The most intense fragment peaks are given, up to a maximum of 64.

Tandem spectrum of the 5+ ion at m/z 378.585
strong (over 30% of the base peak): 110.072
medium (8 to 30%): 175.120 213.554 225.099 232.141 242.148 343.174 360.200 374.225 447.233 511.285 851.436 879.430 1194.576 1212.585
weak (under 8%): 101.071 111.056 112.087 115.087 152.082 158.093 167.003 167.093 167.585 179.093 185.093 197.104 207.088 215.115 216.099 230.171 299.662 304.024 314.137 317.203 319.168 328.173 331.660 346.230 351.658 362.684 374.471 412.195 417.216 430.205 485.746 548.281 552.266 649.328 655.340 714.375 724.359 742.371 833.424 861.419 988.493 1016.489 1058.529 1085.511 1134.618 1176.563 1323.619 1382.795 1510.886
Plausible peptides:
1. (+229.16)-SGHSGSHHSHTTSQGR	0.99
Mods: a TMT 6/10/11-plex tag on the N-terminus | Monoisotopic mass: 1887.8887 Da | Explained intensity: 73% | Cleavages seen: 15 of 15 | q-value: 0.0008 | Protein: Filaggrin (FLG, P20930) | Protein's organism: Homo sapiens | Precursor neutral mass: 1887.889 Da | Order not shown by the fragments: none
Fragment annotation:
| m/z | ion |
|---|---|
| 101.071 | immonium Q |
| 110.072 | immonium H |
| 112.087 | immonium R-NH3 |
| 158.093 | y1-NH3 |
| 175.120 | y1 |
| 197.104 | int. HS-CO |
| 207.088 | int. HS-H2O |
| 215.115 | y2-NH3 |
| 216.099 | int. SQ |
| 225.099 | int. HS |
| 230.171 | whole tag |
| 232.141 | y2 |
| 299.662 | b4++ |
| 317.203 | b1 |
| 319.168 | b5-H2O++ |
| 328.173 | b5++ |
| 343.174 | y3-NH3 |
| 346.230 | a2 |
| 360.200 | y3 |
| 362.684 | b6-H2O++ |
| 374.225 | b2 |
| 412.195 | y11+++ |
| 430.205 | y4-NH3 |
| 447.233 | y4 |
| 511.285 | b3 |
| 548.281 | y5 |
| 552.266 | b9++ |
| 649.328 | y6 |
| 655.340 | b5 |
| 714.375 | a6 |
| 724.359 | b6-H2O |
| 742.371 | b6 |
| 851.436 | a7 |
| 861.419 | b7-H2O |
| 879.430 | b7 |
| 988.493 | a8 |
| 1016.489 | b8 |
| 1085.511 | b9-H2O |
| 1323.619 | b11-H2O |

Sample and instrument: The biological source of the sample is Homo sapiens. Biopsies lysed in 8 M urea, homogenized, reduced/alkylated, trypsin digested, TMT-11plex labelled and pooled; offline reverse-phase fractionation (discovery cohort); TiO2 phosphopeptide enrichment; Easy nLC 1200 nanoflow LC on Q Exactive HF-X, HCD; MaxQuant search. Conditions of this sample: material: esophageal biopsy; multiplexed: Barrett's esophagus, paired adjacent normal and non-Barrett's control biopsies. Enzymatic digestion was performed using trypsin. Run on Q Exactive HF-X. Fragments with a clear isotope pattern were recalculated as singly charged ions.